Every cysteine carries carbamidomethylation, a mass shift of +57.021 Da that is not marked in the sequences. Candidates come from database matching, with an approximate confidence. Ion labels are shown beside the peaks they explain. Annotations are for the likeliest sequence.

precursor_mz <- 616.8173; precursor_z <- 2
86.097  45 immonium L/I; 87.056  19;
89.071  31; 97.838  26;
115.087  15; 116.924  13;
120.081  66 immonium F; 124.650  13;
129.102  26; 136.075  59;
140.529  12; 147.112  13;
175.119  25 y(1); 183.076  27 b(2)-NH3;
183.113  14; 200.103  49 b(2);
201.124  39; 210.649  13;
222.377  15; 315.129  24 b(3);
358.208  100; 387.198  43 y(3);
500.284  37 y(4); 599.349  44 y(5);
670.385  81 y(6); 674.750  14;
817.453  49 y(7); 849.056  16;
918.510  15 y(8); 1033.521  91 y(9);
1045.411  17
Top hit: AQDTFAVIPDR
Probability: 99%
Also possible: -
Modified residues: none
Share of listed intensity explained: 57%
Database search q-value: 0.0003
Source protein: Isocitrate dehydrogenase [NADP] (SAMN05444388_10679, A0A1M5PWD0)
Protein's organism: Flavobacterium johnsoniae
Order taken from the database: A1-Q2, P9-D10

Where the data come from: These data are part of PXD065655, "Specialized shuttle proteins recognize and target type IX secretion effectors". Species sampled: Flavobacterium johnsoniae. Sample conditions: strain: CJ1827 (streptomycin-resistant derivative of ATCC 17061); material: cell lysate; medium: Casitone Yeast Extract (CYE); extract: anti-GFP co-immunoprecipitation after DSSO cross-linking. Peptides were produced with trypsin as the protease. Mass spectrometer used: Q Exactive Plus. Multiply charged fragments may be listed at their singly charged m/z, since the data were charge-deconvoluted.